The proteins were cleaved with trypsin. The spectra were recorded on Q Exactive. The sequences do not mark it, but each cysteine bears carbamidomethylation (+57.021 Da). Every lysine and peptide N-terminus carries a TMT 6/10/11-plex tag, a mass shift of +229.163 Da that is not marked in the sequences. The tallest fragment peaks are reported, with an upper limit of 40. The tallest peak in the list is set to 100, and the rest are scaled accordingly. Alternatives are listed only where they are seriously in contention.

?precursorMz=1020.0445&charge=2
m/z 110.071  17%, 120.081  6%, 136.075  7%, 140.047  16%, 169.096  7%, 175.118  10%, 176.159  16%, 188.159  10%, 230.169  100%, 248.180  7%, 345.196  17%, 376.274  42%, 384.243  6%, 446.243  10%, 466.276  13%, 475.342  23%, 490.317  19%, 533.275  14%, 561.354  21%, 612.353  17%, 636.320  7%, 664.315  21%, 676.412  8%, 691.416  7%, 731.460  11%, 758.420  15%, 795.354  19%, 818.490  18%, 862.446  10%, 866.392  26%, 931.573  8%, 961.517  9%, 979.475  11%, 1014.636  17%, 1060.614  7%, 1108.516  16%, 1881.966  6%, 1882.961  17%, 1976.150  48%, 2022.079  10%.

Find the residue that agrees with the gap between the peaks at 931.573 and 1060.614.
Peak-to-peak difference 129.041; matches glutamate (E), residue mass 129.043.

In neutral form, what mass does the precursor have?
Neutral mass = 2 × (m/z − 1.00728) = 2038.074 Da.

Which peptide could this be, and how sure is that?
DTSMMALEISGIANK (confidence 0.99)

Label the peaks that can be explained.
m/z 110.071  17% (n/a), 120.081  6% (n/a), 136.075  7% (n/a), 140.047  16% (n/a), 169.096  7% (n/a), 175.118  10% (n/a), 176.159  16% (n/a), 188.159  10% (n/a), 230.169  100% (intact tag), 248.180  7% (n/a), 345.196  17% (b1), 376.274  42% (y1), 384.243  6% (n/a), 446.243  10% (b2), 466.276  13% (n/a), 475.342  23% (n/a), 490.317  19% (y2), 533.275  14% (b3), 561.354  21% (y3), 612.353  17% (n/a), 636.320  7% (a4), 664.315  21% (b4), 676.412  8% (n/a), 691.416  7% (n/a), 731.460  11% (y5), 758.420  15% (n/a), 795.354  19% (b5), 818.490  18% (y6), 862.446  10% (n/a), 866.392  26% (b6), 931.573  8% (y7), 961.517  9% (n/a), 979.475  11% (b7), 1014.636  17% (n/a), 1060.614  7% (y8), 1108.516  16% (b8), 1881.966  6% (n/a), 1882.961  17% (n/a), 1976.150  48% (n/a), 2022.079  10% (n/a).

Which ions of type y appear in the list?
y1, y2, y3, y5, y6, y7 and y8.

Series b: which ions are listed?
b1, b2, b3, b4, b5, b6, b7 and b8.